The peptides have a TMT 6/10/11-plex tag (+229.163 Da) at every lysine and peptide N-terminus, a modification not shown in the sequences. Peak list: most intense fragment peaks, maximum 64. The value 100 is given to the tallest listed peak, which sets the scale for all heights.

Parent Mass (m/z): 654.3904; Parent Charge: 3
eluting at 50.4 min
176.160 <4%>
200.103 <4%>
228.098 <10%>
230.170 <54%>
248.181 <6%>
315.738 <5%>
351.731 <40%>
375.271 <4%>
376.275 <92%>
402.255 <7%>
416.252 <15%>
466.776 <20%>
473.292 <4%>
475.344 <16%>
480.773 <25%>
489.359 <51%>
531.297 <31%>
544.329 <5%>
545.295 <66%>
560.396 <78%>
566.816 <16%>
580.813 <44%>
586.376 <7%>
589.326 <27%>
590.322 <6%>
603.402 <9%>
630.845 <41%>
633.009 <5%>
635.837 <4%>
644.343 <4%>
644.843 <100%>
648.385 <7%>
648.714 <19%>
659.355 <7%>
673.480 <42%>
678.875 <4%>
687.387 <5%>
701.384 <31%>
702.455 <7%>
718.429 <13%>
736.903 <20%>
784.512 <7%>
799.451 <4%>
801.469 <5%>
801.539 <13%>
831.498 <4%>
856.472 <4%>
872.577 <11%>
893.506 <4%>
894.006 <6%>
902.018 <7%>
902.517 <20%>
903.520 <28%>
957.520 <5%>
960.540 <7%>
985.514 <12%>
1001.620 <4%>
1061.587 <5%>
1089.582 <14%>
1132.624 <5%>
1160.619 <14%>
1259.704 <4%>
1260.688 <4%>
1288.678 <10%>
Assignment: KDEEEAQLAIK, probability 99%
Modified residues: only the fixed ones
Elemental formula: C78[13C]12H152N17[15N]3O27
Calculated mass: 1960.1449 Da
Error: +2.3 ppm
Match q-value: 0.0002
Species: Drosophila melanogaster
Matched peaks:
200.103,internal AQ
230.170,intact tag
351.731,b(2)(2+)
376.275,y(1)
416.252,b(3)(2+)
480.773,b(4)(2+)
489.359,y(2)
545.295,b(5)(2+)
560.396,y(3)
580.813,b(6)(2+)
635.837,b(7)-H2O(2+)
644.843,b(7)(2+)
648.385,prec-H2O(3+)
648.714,prec-NH3(3+)
673.480,y(4)
701.384,b(8)(2+)
702.455,b(2)
736.903,b(9)(2+)
784.512,y(5)-NH3
801.539,y(5)
831.498,b(3)
872.577,y(6)
960.540,b(4)
1001.620,y(7)
1061.587,a(5)
1089.582,b(5)
1132.624,a(6)
1160.619,b(6)
1259.704,y(9)
1260.688,a(7)
1288.678,b(7)

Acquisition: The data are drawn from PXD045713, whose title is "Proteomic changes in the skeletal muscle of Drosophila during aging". Sample: Drosophila melanogaster. Sample details: run type: fraction series; strain: w1118; material: thorax (skeletal muscle), male; mixed conditions: age 1 week and 8 weeks; fraction: 9. Digestion of the proteins employed trypsin. Run on Orbitrap Fusion, fragmented with HCD.